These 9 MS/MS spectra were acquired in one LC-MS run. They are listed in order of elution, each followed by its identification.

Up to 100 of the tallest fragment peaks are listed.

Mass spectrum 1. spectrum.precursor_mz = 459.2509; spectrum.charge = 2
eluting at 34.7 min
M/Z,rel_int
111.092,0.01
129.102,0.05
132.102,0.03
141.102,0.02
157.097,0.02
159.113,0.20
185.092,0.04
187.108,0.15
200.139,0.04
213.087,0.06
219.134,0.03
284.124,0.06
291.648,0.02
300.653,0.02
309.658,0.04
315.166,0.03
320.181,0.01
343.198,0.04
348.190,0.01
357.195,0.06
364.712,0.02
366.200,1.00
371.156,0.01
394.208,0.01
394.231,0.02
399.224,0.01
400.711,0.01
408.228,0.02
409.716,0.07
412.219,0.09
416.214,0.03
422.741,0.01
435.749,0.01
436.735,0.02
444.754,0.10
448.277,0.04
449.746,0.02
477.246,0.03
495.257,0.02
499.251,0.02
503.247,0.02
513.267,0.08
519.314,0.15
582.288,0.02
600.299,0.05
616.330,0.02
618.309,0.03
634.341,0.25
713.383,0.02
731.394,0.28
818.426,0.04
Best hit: VSPDAKTSL
Match confidence: 99%
Calculated mass: 916.4866 Da | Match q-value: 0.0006
What each peak is: [(132.10, "y(1)"), (157.10, "int(SP-CO)"), (159.11, "a(2)"), (185.09, "int(SP)"), (187.11, "b(2)"), (200.14, "int(AK)"), (213.09, "int(PD)"), (219.13, "y(2)"), (284.12, "int(PDA)"), (315.17, "int(DAK)"), (320.18, "y(3)"), (357.20, "y(7)-H2O²⁺"), (366.20, "y(7)²⁺"), (371.16, "int(SPDA)"), (400.71, "y(8)-H2O²⁺"), (409.72, "y(8)²⁺"), (412.22, "int(PDAK)"), (416.21, "int(DAKT)"), (448.28, "y(4)"), (513.27, "int(PDAKT)"), (519.31, "y(5)"), (600.30, "int(PDAKTS)"), (616.33, "y(6)-H2O"), (634.34, "y(6)"), (713.38, "y(7)-H2O"), (731.39, "y(7)"), (818.43, "y(8)")]

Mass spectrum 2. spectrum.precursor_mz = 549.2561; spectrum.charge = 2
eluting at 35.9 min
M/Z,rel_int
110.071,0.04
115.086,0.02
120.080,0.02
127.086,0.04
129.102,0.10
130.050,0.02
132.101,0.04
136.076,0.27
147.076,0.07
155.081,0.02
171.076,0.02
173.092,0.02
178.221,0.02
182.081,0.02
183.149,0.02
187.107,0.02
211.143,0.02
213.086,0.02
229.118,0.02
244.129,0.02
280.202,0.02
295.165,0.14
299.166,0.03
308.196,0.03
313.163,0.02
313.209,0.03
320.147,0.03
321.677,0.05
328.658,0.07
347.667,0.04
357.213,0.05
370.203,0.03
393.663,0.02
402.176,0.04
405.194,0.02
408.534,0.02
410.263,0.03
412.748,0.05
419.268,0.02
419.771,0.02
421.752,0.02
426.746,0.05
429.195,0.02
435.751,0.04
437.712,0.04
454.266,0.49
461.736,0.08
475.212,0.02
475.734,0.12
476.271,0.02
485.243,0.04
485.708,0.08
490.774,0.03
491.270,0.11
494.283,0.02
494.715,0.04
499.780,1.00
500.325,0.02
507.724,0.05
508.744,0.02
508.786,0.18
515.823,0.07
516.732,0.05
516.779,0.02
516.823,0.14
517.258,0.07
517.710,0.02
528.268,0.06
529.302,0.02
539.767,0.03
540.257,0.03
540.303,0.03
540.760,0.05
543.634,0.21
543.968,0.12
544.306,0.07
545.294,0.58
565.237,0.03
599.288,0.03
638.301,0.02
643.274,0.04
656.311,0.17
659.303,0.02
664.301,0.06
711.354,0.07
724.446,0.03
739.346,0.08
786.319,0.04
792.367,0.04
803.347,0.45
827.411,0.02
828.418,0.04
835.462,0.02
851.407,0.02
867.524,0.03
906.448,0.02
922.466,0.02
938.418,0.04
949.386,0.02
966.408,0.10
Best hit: RQAENGM(ox)YI
Match confidence: 99%
Calculated mass: 1096.4971 Da | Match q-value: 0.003
What each peak is: [(132.10, "y(1)"), (136.08, "Y immonium"), (295.17, "y(2)"), (320.15, "b(6)-NH3²⁺"), (328.66, "b(6)²⁺"), (393.66, "b(7)-NH3²⁺"), (402.18, "b(7)²⁺"), (485.24, "b(4)"), (517.26, "parent-CH4SO²⁺"), (599.29, "b(5)"), (638.30, "b(6)-H2O"), (656.31, "b(6)"), (739.35, "b(7)-CH4SO"), (786.32, "b(7)-NH3"), (803.35, "b(7)"), (938.42, "a(8)"), (949.39, "b(8)-NH3"), (966.41, "b(8)")]

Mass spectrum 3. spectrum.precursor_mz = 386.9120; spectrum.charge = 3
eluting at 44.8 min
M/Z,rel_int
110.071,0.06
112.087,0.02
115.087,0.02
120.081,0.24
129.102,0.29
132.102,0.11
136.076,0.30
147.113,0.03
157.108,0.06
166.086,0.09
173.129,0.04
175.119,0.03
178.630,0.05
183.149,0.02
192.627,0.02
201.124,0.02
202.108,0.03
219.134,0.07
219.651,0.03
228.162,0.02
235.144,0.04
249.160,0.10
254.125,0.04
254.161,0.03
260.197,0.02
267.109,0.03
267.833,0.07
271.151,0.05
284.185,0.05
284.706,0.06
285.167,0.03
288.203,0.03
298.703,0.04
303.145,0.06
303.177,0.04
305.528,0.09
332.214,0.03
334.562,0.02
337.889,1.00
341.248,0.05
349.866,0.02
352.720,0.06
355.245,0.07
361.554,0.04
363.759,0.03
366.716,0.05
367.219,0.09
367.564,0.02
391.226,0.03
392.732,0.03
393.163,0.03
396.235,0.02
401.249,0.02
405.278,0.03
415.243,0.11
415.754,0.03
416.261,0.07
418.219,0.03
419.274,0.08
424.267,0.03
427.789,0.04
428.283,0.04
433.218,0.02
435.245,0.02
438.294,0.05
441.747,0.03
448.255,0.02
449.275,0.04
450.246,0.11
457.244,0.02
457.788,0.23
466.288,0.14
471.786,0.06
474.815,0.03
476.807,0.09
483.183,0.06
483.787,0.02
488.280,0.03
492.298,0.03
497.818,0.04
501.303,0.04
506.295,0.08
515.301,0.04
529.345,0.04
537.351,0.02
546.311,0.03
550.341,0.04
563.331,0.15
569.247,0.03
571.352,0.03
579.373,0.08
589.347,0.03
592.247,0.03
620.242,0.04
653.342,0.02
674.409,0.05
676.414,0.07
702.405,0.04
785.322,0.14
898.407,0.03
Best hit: RRAVLLQRF
Match confidence: 99%
Calculated mass: 1157.7145 Da | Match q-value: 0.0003
What each peak is: [(112.09, "R-NH3 immonium"), (120.08, "F immonium"), (157.11, "b(2)²⁺"), (166.09, "y(1)"), (192.63, "b(3)²⁺"), (298.70, "b(5)²⁺"), (355.25, "b(6)²⁺"), (367.22, "b(3)-NH3"), (419.27, "b(7)²⁺"), (433.22, "y(3)-NH3"), (450.25, "y(3)"), (466.29, "b(4)-NH3"), (563.33, "y(4)"), (579.37, "b(5)-NH3"), (676.41, "y(5)")]

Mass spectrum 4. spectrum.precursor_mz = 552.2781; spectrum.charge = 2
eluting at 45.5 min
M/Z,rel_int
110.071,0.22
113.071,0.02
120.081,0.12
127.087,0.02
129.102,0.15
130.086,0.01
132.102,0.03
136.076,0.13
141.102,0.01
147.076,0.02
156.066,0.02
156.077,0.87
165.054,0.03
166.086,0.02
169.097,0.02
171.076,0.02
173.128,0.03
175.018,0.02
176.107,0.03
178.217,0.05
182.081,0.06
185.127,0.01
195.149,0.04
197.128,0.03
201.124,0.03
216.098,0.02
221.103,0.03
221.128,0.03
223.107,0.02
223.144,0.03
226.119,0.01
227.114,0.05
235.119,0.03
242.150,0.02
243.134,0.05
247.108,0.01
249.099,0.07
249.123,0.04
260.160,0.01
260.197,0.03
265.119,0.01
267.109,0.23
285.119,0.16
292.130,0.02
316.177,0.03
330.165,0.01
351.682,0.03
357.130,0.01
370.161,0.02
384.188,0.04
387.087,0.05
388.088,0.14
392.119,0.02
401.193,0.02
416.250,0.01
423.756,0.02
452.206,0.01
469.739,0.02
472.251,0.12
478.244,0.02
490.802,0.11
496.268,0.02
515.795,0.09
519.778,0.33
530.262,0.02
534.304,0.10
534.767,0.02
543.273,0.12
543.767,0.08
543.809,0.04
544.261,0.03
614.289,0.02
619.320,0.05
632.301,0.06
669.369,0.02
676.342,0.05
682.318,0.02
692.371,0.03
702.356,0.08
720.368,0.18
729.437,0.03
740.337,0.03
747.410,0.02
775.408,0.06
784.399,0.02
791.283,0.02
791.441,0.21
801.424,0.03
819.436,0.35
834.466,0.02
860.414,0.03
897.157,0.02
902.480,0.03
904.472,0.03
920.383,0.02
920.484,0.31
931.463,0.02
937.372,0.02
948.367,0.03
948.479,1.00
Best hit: SRLDFTVEH
Match confidence: 99%
Calculated mass: 1102.5407 Da | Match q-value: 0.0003
What each peak is: [(110.07, "H immonium"), (120.08, "F immonium"), (156.08, "y(1)"), (173.13, "int(TV-CO)"), (201.12, "int(TV)"), (221.13, "int(FT-CO)"), (227.11, "b(2)-NH3"), (249.12, "int(FT)"), (267.11, "y(2)-H2O"), (285.12, "y(2)"), (330.17, "int(TVE)"), (351.68, "b(6)-H2O²⁺"), (384.19, "y(3)"), (472.25, "b(4)"), (543.27, "parent-H2O²⁺"), (543.77, "parent-NH3²⁺"), (614.29, "y(5)-H2O"), (619.32, "b(5)"), (632.30, "y(5)"), (692.37, "a(6)"), (702.36, "b(6)-H2O"), (720.37, "b(6)"), (791.44, "a(7)"), (801.42, "b(7)-H2O"), (819.44, "b(7)"), (860.41, "y(7)"), (920.48, "a(8)"), (948.48, "b(8)")]

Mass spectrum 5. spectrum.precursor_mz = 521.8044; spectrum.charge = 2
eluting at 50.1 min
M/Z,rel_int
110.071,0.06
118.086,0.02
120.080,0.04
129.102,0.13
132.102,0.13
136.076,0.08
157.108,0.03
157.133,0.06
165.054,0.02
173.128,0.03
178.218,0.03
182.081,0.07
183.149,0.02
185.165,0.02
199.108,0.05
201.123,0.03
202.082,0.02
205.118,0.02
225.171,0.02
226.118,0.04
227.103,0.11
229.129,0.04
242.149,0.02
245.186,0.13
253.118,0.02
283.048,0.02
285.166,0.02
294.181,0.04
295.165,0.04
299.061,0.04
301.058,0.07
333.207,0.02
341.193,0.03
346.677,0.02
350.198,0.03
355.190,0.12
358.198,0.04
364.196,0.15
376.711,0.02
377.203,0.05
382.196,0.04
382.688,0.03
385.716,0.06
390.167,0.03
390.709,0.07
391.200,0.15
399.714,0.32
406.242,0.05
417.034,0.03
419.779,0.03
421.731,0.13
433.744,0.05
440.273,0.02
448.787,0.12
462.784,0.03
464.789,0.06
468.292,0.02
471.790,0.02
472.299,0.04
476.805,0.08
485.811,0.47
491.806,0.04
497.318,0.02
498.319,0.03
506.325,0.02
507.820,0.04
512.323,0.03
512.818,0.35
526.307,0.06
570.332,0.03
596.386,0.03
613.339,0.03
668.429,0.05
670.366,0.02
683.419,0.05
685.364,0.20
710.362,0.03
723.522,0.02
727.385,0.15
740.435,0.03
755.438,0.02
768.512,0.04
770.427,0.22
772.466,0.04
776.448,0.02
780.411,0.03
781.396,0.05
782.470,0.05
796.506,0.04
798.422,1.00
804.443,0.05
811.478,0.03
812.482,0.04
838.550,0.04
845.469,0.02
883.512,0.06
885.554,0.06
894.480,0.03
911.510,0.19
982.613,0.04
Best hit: QRLQSNALL
Match confidence: 99%
Calculated mass: 1041.5931 Da | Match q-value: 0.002
What each peak is: [(132.10, "y(1)"), (245.19, "y(2)"), (285.17, "b(2)"), (355.19, "b(6)-H2O²⁺"), (364.20, "b(6)²⁺"), (390.71, "b(7)-H2O²⁺"), (391.20, "b(7)-NH3²⁺"), (399.71, "b(7)²⁺"), (526.31, "b(4)"), (613.34, "b(5)"), (710.36, "b(6)-NH3"), (727.39, "b(6)"), (740.44, "y(7)-H2O"), (770.43, "a(7)"), (780.41, "b(7)-H2O"), (781.40, "b(7)-NH3"), (798.42, "b(7)"), (883.51, "a(8)"), (894.48, "b(8)-NH3"), (911.51, "b(8)")]

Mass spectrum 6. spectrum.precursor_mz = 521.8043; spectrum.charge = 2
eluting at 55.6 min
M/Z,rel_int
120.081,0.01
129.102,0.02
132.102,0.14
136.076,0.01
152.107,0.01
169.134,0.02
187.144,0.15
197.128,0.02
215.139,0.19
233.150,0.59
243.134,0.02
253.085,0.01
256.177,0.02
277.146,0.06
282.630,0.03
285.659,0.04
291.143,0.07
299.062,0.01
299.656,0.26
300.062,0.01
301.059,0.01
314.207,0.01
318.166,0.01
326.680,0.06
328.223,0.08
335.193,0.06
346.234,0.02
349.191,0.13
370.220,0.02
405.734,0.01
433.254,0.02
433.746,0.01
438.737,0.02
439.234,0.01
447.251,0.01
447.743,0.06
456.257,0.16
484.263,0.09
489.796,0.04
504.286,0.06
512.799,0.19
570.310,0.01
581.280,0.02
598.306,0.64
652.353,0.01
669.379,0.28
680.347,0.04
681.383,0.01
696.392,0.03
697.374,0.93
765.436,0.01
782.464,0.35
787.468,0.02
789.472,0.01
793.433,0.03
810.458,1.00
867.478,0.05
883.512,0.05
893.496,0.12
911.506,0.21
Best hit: RVNNNVLTI
Match confidence: 99%
Calculated mass: 1041.5931 Da | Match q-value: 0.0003
What each peak is: [(132.10, "y(1)"), (215.14, "y(2)-H2O"), (233.15, "y(2)"), (256.18, "b(2)"), (291.14, "b(5)-NH3²⁺"), (299.66, "b(5)²⁺"), (314.21, "int(VLT)"), (328.22, "y(3)-H2O"), (346.23, "y(3)"), (349.19, "b(6)²⁺"), (370.22, "b(3)"), (405.73, "b(7)²⁺"), (447.25, "b(8)-H2O²⁺"), (447.74, "b(8)-NH3²⁺"), (456.26, "b(8)²⁺"), (484.26, "b(4)"), (512.80, "parent-H2O²⁺"), (570.31, "a(5)"), (581.28, "b(5)-NH3"), (598.31, "b(5)"), (669.38, "a(6)"), (680.35, "b(6)-NH3"), (697.37, "b(6)"), (782.46, "a(7)"), (793.43, "b(7)-NH3"), (810.46, "b(7)"), (883.51, "a(8)"), (893.50, "b(8)-H2O"), (911.51, "b(8)")]

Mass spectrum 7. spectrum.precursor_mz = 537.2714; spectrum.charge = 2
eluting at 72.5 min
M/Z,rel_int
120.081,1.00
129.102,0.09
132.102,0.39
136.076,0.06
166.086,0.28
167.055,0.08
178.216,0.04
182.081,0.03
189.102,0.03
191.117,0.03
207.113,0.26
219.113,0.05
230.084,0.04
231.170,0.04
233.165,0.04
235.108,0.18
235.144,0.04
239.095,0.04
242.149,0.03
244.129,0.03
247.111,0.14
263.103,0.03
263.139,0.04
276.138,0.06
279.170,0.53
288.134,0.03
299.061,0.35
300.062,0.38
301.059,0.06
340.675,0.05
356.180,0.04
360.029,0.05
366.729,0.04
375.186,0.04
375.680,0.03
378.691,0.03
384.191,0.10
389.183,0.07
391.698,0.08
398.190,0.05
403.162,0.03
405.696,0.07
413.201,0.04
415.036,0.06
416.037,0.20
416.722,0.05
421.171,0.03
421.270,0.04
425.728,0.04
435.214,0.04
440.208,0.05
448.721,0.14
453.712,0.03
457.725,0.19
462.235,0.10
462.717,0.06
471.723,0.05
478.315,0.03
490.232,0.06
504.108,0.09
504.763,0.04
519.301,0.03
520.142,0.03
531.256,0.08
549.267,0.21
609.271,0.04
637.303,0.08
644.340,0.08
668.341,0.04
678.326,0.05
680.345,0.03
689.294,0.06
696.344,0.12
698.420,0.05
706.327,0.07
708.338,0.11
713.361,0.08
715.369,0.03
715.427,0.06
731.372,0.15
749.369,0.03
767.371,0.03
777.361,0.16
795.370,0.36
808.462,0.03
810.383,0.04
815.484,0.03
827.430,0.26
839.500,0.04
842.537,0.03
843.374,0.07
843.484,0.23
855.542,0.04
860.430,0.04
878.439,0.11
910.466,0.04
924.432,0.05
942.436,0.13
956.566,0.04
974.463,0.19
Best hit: VM(ox)KDFASFL
Match confidence: 99%
Calculated mass: 1072.5263 Da | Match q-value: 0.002
What each peak is: [(120.08, "F immonium"), (132.10, "y(1)"), (247.11, "b(2)"), (279.17, "y(2)"), (389.18, "b(7)-H2O²⁺"), (398.19, "b(7)²⁺"), (421.17, "int(DFAS)"), (462.24, "a(4)"), (462.72, "b(8)-H2O²⁺"), (471.72, "b(8)²⁺"), (490.23, "b(4)"), (637.30, "b(5)"), (644.34, "b(6)-CH4SO"), (680.35, "a(6)"), (708.34, "b(6)"), (731.37, "b(7)-CH4SO"), (767.37, "a(7)"), (777.36, "b(7)-H2O"), (795.37, "b(7)"), (827.43, "y(7)"), (878.44, "b(8)-CH4SO"), (910.47, "y(8)-CH4SO"), (924.43, "b(8)-H2O"), (942.44, "b(8)"), (974.46, "y(8)")]

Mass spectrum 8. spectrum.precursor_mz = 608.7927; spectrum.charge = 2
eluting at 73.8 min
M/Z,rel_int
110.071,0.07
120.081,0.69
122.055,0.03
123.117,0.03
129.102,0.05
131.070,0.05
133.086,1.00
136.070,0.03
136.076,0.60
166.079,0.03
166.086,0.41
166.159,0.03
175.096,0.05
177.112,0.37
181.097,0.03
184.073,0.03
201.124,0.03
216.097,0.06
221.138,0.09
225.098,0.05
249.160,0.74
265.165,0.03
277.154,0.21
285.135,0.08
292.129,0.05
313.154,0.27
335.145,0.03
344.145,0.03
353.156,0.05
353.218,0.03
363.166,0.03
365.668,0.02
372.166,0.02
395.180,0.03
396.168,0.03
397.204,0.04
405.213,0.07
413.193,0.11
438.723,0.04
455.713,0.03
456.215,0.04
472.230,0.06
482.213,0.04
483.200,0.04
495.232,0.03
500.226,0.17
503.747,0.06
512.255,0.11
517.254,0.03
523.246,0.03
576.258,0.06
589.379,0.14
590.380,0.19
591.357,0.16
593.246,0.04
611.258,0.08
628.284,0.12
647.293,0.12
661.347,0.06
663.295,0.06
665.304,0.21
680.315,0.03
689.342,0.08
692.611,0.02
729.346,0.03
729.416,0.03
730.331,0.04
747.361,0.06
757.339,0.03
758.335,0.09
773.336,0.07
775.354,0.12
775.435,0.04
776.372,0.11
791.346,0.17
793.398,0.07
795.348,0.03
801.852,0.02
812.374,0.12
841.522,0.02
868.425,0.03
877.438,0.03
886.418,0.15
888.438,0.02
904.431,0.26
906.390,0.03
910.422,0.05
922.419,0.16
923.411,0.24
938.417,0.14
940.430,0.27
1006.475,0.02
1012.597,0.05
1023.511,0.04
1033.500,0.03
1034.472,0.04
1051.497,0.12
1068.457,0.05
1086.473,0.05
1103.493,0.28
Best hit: IYQFHSQFF
Match confidence: 99%
Calculated mass: 1215.5713 Da | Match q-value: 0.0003
What each peak is: [(110.07, "H immonium"), (120.08, "F immonium"), (136.08, "Y immonium"), (166.09, "y(1)"), (216.10, "int(SQ)"), (225.10, "int(HS)"), (249.16, "a(2)"), (277.15, "b(2)"), (285.14, "int(FH)"), (292.13, "int(YQ)"), (313.15, "y(2)"), (335.15, "int(HSQ-H2O)"), (353.16, "int(HSQ)"), (363.17, "int(SQF)"), (372.17, "int(FHS)"), (405.21, "b(3)"), (413.19, "int(QFH)"), (500.23, "int(QFHS)"), (576.26, "int(YQFH)"), (647.29, "y(5)-H2O"), (661.35, "a(5)"), (665.30, "y(5)"), (689.34, "b(5)"), (776.37, "b(6)"), (795.35, "y(6)-NH3"), (812.37, "y(6)"), (886.42, "b(7)-H2O"), (904.43, "b(7)"), (922.42, "y(7)-H2O"), (923.41, "y(7)-NH3"), (940.43, "y(7)"), (1034.47, "b(8)-NH3"), (1051.50, "b(8)"), (1086.47, "y(8)-NH3"), (1103.49, "y(8)")]

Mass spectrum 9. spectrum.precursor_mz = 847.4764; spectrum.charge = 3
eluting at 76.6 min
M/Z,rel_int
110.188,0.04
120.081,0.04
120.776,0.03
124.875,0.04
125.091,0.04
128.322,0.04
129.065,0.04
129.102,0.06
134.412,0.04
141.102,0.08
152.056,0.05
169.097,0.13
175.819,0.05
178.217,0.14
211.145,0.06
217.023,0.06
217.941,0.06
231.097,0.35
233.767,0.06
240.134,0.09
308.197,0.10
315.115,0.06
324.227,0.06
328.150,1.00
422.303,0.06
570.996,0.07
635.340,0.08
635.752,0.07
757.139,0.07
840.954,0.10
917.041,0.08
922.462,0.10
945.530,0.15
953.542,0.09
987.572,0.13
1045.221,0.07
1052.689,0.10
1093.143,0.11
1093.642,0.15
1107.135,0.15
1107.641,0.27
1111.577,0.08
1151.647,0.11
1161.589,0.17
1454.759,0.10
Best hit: APAPAPEERIEPPVKPLLPPLPPD
Match confidence: 90%
Calculated mass: 2539.4050 Da | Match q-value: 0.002
What each peak is: [(141.10, "a(2)"), (169.10, "b(2)"), (211.15, "int(PL)"), (231.10, "y(2)"), (240.13, "b(3)"), (308.20, "int(LPP)"), (324.23, "int(PLL)"), (328.15, "y(3)"), (635.34, "y(6)"), (945.53, "y(17)-NH3²⁺"), (953.54, "b(18)²⁺"), (1107.14, "b(21)²⁺"), (1107.64, "b(21)²⁺ isotope"), (1161.59, "b(11)"), (1454.76, "b(14)")]

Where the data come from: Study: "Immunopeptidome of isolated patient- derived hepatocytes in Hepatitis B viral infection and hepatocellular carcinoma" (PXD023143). The sample material stems from Homo sapiens. Conditions of this sample: extract: HLA-I bound peptides (immunoprecipitation). Which protease was used? None; the peptides were measured undigested. Recorded with HCD fragmentation (instrument: Orbitrap Fusion Lumos).